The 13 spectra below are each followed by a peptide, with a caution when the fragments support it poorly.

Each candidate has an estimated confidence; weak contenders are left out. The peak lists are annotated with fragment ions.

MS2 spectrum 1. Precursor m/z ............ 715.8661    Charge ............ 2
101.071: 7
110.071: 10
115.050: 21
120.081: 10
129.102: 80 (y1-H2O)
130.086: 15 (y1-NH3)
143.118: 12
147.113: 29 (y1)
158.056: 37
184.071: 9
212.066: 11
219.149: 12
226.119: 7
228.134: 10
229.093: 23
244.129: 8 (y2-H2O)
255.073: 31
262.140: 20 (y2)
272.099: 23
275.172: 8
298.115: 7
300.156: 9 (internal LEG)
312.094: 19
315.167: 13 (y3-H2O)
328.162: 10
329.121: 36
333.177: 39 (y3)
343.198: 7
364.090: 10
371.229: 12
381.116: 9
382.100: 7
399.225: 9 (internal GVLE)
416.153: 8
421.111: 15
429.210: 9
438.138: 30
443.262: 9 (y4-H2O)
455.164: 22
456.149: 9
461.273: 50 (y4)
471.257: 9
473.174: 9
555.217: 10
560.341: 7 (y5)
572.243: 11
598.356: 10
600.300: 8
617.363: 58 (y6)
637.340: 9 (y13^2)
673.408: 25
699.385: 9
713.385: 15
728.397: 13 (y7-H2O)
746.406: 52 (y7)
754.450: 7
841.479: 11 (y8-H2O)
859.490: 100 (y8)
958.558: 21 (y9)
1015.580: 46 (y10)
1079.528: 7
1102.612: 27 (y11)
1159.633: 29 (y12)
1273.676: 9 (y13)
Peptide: [Acetyl]-N[Deamidated]NGSGVLEGVKADK
Confidence: 0.65
Other candidates: [Acetyl]-NN[Deamidated]GSGVLEGVKADK 0.25
The doubt is over which residue is modified.
Taxon: Borreliella burgdorferi
Precursor neutral mass: 1429.718 Da

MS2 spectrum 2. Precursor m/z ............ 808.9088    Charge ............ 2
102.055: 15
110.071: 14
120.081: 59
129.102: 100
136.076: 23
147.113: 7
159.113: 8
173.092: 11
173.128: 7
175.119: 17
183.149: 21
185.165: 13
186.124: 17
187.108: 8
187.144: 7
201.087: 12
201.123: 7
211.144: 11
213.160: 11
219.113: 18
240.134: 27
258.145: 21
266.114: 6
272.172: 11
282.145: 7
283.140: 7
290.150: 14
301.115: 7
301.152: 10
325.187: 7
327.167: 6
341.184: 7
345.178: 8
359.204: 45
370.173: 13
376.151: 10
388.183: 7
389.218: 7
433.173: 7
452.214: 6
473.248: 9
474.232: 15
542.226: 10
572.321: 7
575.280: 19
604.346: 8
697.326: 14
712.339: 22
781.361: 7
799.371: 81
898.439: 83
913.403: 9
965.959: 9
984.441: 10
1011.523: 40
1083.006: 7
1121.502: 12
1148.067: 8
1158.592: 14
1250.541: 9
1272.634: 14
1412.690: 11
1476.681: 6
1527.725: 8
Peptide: no peptide assigned
Precursor neutral mass: 1615.803 Da

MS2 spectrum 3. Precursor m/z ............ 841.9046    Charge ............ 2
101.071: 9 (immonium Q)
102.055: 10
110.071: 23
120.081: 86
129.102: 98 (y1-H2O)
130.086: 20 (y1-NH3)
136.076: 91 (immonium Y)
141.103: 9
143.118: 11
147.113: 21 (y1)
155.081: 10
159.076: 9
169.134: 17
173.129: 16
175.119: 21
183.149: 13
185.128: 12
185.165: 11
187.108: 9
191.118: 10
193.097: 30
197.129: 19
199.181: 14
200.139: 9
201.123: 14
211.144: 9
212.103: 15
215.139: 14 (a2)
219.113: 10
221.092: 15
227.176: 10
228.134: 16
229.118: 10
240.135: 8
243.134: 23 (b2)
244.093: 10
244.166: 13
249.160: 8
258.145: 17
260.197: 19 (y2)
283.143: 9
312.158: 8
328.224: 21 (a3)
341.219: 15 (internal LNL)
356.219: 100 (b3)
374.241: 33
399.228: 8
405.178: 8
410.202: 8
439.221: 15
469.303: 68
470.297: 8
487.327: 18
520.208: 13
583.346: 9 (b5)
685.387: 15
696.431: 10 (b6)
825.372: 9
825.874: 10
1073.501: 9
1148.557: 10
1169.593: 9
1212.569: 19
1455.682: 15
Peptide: [Acetyl]-ISLNLLIQY[Phospho]Y[Phospho]LK
Confidence: 0.90
Other candidates: none close
Calculated monoisotopic mass: 1681.8133 Da
Precursor neutral mass: 1681.795 Da
Order taken from the database: I1-S2, N4-L5, I7-Y10

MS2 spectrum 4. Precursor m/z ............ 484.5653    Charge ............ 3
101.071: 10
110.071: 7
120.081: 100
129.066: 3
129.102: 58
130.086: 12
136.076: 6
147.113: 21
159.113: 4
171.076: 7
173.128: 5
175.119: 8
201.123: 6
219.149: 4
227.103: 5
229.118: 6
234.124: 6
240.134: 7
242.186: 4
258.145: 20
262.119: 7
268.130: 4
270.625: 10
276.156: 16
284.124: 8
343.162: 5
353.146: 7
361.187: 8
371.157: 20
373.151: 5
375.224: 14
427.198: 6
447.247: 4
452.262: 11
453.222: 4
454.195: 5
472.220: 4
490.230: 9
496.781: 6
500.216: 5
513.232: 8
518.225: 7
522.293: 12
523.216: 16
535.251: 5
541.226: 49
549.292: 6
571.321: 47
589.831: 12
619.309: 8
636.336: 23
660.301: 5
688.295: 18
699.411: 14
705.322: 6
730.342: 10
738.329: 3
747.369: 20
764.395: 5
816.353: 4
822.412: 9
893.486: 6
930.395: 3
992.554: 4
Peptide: no confident match
Precursor neutral mass: 1450.674 Da

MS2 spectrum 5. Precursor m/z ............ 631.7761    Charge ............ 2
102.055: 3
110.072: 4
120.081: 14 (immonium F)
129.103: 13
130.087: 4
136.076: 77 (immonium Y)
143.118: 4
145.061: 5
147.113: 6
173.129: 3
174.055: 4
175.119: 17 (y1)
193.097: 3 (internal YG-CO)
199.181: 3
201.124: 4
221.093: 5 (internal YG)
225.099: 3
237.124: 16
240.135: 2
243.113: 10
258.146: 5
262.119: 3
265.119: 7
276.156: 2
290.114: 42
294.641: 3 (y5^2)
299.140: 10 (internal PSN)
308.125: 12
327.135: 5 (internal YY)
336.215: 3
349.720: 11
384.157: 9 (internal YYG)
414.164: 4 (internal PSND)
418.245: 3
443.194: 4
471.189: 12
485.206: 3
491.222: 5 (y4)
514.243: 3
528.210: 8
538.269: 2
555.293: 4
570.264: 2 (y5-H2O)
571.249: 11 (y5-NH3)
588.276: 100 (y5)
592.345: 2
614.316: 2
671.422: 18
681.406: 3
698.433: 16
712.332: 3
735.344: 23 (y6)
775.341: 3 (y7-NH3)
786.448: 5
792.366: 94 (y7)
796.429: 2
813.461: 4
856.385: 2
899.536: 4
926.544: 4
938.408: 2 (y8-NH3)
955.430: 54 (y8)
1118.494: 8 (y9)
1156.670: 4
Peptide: [Acetyl]-TYYGFPSNDR isolated at M+1
Confidence: 0.90
Other candidates: none close
Calculated monoisotopic mass: 1260.5411 Da
Precursor neutral mass: 1261.538 Da (M+1 peak)
Order taken from the database: S7-D9

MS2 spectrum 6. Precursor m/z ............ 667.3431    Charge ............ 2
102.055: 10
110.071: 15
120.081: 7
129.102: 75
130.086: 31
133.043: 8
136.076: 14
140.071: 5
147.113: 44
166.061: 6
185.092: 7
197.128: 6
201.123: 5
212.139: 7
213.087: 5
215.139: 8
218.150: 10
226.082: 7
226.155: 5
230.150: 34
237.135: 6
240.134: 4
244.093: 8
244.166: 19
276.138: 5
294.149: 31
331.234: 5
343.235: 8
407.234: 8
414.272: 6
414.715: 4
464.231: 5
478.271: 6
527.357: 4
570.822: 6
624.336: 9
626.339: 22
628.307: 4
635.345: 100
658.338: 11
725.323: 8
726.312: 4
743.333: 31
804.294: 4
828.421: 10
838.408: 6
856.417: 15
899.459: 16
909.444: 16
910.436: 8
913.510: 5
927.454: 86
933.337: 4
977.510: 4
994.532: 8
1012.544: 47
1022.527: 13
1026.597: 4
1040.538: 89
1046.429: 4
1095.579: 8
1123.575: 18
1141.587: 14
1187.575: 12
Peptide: unidentified
Precursor neutral mass: 1332.672 Da

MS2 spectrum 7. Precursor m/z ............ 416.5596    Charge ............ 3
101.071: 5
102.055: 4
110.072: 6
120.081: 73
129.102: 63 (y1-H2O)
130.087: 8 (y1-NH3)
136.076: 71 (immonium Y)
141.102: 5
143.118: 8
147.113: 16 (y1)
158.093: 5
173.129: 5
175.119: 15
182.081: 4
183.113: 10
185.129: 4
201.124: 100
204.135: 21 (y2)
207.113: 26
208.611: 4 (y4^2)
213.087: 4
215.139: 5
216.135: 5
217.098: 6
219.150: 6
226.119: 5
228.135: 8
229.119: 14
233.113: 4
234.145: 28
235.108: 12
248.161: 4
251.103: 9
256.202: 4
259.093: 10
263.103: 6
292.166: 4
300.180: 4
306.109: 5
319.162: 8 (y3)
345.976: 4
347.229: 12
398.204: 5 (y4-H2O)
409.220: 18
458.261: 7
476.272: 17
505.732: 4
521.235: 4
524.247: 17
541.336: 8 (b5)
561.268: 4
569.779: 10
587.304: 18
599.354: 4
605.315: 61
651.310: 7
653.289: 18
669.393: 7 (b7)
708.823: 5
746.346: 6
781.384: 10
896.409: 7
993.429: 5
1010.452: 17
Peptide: KLLADAGYPN[Deamidated]GK
Confidence: 0.99
Other candidates: none close
Calculated monoisotopic mass: 1246.6558 Da
Precursor neutral mass: 1246.657 Da
Order taken from the database: K1-D5, A6-G7

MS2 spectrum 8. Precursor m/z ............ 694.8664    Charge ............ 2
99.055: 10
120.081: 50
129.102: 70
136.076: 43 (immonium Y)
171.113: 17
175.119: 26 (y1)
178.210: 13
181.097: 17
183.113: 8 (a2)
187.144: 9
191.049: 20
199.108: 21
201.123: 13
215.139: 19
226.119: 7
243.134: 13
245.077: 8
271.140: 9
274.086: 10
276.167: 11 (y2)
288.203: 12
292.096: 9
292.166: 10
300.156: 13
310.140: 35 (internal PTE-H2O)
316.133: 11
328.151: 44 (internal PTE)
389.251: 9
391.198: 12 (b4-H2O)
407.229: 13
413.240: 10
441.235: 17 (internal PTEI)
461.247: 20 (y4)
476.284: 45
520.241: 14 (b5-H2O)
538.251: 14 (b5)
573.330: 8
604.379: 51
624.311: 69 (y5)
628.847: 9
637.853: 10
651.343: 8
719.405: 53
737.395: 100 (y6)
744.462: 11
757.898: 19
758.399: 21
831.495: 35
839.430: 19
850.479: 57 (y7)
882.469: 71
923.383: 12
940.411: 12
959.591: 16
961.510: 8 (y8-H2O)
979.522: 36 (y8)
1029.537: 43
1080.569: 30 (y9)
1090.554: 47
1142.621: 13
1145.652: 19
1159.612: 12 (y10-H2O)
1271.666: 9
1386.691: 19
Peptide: [Glu->pyro-Glu]-EVPTEIIYNATR isolated at M+1
Confidence: 0.99
Other candidates: none close
Calculated monoisotopic mass: 1386.7143 Da
Precursor neutral mass: 1387.718 Da (M+1 peak)
Order taken from the database: E1-P3, N9-A10

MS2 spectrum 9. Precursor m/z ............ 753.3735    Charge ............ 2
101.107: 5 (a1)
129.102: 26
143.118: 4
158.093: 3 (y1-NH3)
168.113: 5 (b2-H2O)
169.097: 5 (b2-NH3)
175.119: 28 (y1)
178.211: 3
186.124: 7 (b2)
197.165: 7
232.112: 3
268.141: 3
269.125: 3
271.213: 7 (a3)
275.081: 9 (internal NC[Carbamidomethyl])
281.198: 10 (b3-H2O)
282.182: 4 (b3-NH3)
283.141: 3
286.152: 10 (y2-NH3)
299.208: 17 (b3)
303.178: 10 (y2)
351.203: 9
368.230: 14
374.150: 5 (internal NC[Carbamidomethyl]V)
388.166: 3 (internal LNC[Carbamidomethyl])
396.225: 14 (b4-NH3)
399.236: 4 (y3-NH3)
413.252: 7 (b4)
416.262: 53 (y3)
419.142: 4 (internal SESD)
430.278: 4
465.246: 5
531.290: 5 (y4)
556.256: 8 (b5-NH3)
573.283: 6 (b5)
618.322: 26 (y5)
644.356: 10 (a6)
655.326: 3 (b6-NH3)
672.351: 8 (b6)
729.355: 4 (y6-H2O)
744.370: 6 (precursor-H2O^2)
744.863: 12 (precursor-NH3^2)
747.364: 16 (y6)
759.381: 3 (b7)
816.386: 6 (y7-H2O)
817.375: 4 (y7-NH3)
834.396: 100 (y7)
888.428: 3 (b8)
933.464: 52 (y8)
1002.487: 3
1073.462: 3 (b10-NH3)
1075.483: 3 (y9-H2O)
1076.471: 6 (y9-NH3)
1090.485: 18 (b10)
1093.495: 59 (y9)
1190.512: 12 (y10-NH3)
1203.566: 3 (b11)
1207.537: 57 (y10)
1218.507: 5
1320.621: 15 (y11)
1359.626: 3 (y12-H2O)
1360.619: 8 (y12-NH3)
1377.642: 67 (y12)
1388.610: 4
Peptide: KGLNC[Carbamidomethyl]VSESDIQR
Confidence: 0.99
Other candidates: none close
Calculated monoisotopic mass: 1504.7304 Da
Precursor neutral mass: 1504.732 Da
Order taken from the database: none

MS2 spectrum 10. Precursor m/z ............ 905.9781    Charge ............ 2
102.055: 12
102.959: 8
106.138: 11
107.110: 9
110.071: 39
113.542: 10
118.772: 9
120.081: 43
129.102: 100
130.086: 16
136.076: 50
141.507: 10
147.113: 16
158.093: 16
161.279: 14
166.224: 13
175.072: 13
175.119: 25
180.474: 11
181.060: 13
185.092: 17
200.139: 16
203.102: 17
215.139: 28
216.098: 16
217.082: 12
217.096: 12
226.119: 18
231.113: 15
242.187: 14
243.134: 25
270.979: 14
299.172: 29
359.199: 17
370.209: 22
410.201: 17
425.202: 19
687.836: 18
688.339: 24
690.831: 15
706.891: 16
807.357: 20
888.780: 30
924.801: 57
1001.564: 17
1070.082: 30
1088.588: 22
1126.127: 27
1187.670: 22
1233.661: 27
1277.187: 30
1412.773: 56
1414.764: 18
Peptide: unidentified
Precursor neutral mass: 1809.942 Da

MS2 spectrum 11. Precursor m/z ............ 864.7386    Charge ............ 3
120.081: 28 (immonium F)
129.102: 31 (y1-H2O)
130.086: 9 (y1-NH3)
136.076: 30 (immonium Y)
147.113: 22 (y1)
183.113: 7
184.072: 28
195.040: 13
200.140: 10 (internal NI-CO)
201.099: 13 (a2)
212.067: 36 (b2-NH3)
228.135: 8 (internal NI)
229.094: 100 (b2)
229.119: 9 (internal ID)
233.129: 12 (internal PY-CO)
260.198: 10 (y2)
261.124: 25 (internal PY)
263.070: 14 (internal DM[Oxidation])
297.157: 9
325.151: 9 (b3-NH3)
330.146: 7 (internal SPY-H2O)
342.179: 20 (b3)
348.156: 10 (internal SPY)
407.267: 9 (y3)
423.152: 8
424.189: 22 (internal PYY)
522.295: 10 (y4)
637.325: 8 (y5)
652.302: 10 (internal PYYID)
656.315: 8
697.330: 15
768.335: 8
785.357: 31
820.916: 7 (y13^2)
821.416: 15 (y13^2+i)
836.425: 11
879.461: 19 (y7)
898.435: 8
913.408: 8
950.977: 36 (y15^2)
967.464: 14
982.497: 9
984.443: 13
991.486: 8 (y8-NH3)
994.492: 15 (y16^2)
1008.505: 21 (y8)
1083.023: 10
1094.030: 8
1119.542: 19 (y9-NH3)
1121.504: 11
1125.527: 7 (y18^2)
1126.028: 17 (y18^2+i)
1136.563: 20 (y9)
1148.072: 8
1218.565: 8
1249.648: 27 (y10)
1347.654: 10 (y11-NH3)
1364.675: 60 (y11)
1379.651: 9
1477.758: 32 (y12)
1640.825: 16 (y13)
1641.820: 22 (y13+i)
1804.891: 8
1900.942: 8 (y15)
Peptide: NNIDM[Oxidation]SPYYIDLQENKDDFLK isolated at M+1
Confidence: 0.99
Other candidates: none close
Calculated monoisotopic mass: 2590.1897 Da
Precursor neutral mass: 2591.194 Da (M+1 peak)
Order taken from the database: D4-M5, P7-Y8, N15-K16

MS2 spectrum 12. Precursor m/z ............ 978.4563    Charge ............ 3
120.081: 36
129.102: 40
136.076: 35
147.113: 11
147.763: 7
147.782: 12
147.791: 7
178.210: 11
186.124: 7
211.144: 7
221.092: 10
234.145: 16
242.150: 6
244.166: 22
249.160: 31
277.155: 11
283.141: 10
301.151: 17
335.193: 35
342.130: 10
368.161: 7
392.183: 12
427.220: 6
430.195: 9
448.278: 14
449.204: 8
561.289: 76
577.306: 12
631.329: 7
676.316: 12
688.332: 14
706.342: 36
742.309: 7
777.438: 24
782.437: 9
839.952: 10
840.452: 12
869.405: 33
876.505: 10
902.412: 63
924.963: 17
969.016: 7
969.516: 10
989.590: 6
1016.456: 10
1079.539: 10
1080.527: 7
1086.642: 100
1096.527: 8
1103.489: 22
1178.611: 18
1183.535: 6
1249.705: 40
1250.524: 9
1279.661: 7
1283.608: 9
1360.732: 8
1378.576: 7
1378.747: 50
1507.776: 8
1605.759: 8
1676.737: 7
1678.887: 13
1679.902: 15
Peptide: unknown
Precursor neutral mass: 2932.347 Da

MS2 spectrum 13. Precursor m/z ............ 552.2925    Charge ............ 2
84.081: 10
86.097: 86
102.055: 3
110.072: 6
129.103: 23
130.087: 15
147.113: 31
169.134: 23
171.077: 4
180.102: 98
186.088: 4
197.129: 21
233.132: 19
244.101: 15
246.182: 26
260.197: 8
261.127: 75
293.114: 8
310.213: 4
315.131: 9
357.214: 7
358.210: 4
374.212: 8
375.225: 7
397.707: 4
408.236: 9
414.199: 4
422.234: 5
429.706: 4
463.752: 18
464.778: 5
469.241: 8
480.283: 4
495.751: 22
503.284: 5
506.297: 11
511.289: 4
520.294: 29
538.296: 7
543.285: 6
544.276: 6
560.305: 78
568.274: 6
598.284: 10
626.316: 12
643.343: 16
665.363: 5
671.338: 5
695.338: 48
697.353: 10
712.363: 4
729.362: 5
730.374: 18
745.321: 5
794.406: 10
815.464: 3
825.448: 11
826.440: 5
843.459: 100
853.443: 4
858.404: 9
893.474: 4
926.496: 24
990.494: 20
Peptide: unknown
Precursor neutral mass: 1102.570 Da

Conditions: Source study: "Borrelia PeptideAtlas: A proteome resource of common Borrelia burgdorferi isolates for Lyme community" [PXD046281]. The sample derives from Borreliella burgdorferi.